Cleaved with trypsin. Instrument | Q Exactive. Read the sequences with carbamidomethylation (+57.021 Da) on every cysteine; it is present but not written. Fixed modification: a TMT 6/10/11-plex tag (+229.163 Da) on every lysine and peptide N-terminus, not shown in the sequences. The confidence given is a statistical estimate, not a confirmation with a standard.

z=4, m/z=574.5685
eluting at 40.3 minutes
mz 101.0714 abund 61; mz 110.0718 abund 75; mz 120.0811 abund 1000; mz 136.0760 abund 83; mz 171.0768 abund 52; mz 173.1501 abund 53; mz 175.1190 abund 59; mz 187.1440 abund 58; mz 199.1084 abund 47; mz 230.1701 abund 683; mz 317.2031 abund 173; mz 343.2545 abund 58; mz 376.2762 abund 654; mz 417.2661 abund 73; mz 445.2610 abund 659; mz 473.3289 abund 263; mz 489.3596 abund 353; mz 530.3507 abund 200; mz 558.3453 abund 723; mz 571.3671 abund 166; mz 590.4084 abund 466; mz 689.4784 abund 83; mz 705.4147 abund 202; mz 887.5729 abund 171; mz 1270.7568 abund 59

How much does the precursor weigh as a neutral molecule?
Computed: 2294.245 Da. Method: (m/z − 1.00728) × 4.

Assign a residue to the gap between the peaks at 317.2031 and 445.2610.
The spacing of 128.0579 matches glutamine (Q), whose residue mass is 128.0586.

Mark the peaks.
imm. Q = 101.0714 | imm. F = 120.0811 | int PT = 199.1084 | tag ion = 230.1701 | b1 = 317.2031 | y1 = 376.2762 | a2 = 417.2661 | b2 = 445.2610 | y2 = 489.3596 | a3 = 530.3507 | b3 = 558.3453 | y3 = 590.4084 | y4 = 689.4784 | b4 = 705.4147 | y6 = 887.5729

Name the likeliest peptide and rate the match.
SQIFSTASDNQPTVTIK, near certain

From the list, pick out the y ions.
y1, y2, y3, y4 and y6.